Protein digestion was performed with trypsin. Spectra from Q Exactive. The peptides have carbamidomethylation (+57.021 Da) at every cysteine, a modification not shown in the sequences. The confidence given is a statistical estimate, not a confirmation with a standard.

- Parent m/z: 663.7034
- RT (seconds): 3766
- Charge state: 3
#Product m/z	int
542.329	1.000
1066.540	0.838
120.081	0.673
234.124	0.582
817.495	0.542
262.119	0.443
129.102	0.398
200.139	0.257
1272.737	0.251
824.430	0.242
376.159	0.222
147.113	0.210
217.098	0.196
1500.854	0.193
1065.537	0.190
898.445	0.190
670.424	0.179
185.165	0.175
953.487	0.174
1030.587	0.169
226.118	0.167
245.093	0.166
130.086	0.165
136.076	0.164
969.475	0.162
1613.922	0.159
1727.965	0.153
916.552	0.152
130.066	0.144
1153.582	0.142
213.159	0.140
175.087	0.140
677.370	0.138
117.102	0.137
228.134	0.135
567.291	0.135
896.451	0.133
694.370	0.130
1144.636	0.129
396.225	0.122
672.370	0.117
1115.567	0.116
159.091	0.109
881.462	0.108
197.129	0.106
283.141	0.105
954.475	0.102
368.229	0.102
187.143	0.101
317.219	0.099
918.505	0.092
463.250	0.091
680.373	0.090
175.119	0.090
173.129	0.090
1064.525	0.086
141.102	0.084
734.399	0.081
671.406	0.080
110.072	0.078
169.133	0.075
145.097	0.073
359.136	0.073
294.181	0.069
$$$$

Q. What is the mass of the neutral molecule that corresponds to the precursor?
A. First m/z − 1.00728, then × 3: 1988.088 Da.

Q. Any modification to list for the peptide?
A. Nope.

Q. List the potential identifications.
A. NFNILDKNNVFKPQGIK
How sure: near certain, 99%

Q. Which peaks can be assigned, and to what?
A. {"y5+": 542.329, "Imm-F": 120.081, "a2+": 234.124, "y7+": 817.495, "b2+": 262.119, "y1-H2O+": 129.102, "int. NI-CO": 200.139, "y11+": 1272.737, "b3+": 376.159, "y1+": 147.113, "y13+": 1500.854, "y6+": 670.424, "y9+": 1030.587, "int. PQ": 226.118, "b2-NH3+": 245.093, "y1-NH3+": 130.086, "y14+": 1613.922, "y15+": 1727.965, "y8+": 916.552, "int. NI": 228.134, "y10+": 1144.636, "int. PQGI": 396.225, "int. PQG": 283.141, "y3+": 317.219, "b3-NH3+": 359.136}

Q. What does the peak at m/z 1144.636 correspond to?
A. m/z 1144.636 represents y10+, namely the last 10 residues (NNVFKPQGIK), charge 1+.